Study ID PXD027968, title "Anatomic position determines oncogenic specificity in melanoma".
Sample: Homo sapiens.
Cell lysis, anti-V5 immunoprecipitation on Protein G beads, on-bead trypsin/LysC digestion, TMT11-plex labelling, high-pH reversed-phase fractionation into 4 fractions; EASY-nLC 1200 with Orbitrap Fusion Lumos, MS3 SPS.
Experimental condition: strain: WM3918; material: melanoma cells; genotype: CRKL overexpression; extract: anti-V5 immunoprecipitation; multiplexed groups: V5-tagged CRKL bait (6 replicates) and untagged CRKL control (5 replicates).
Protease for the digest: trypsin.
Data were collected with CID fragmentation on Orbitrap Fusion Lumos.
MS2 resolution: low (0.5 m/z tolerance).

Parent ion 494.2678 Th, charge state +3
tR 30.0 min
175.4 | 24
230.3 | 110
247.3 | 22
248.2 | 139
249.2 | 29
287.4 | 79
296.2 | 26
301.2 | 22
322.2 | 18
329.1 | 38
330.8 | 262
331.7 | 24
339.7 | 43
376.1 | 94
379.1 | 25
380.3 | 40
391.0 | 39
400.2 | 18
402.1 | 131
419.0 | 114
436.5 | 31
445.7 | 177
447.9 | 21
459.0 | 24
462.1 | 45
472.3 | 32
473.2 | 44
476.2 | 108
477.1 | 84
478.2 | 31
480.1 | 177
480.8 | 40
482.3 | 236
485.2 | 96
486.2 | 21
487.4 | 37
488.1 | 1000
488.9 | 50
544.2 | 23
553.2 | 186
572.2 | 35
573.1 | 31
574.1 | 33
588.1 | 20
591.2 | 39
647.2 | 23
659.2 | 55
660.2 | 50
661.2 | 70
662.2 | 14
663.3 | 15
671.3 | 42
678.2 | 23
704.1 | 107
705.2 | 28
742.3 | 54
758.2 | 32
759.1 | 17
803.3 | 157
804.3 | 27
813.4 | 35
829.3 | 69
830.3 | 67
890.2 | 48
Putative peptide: [+229.1629]-ETDEVSNTK[+229.1629] (prob. 99%)
Share of listed intensity explained: 42%; Cleavages seen: 4 of 8; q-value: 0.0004; Protein's organism: Homo sapiens; Residues whose order the peaks leave open: E1-E4, N7-T8
Interpreted peaks:
175.4 | 24 ?
230.3 | 110 ?
247.3 | 22 ?
248.2 | 139 ?
249.2 | 29 ?
287.4 | 79 ?
296.2 | 26 ?
301.2 | 22 ?
322.2 | 18 ?
329.1 | 38 ?
330.8 | 262 ?
331.7 | 24 ?
339.7 | 43 y4++
376.1 | 94 y1
379.1 | 25 ?
380.3 | 40 ?
391.0 | 39 ?
400.2 | 18 ?
402.1 | 131 b5++
419.0 | 114 ?
436.5 | 31 ?
445.7 | 177 b6++
447.9 | 21 ?
459.0 | 24 ?
462.1 | 45 ?
472.3 | 32 ?
473.2 | 44 ?
476.2 | 108 ?
477.1 | 84 ?
478.2 | 31 ?
480.1 | 177 ?
480.8 | 40 ?
482.3 | 236 ?
485.2 | 96 ?
486.2 | 21 ?
487.4 | 37 ?
488.1 | 1000 p-H2O+++
488.9 | 50 ?
544.2 | 23 ?
553.2 | 186 b8++
572.2 | 35 ?
573.1 | 31 ?
574.1 | 33 ?
588.1 | 20 ?
591.2 | 39 y3
647.2 | 23 ?
659.2 | 55 ?
660.2 | 50 ?
661.2 | 70 ?
662.2 | 14 ?
663.3 | 15 ?
671.3 | 42 ?
678.2 | 23 y4
704.1 | 107 b4
705.2 | 28 b4 13C
742.3 | 54 ?
758.2 | 32 ?
759.1 | 17 ?
803.3 | 157 b5
804.3 | 27 b5 13C
813.4 | 35 ?
829.3 | 69 ?
830.3 | 67 ?
890.2 | 48 b6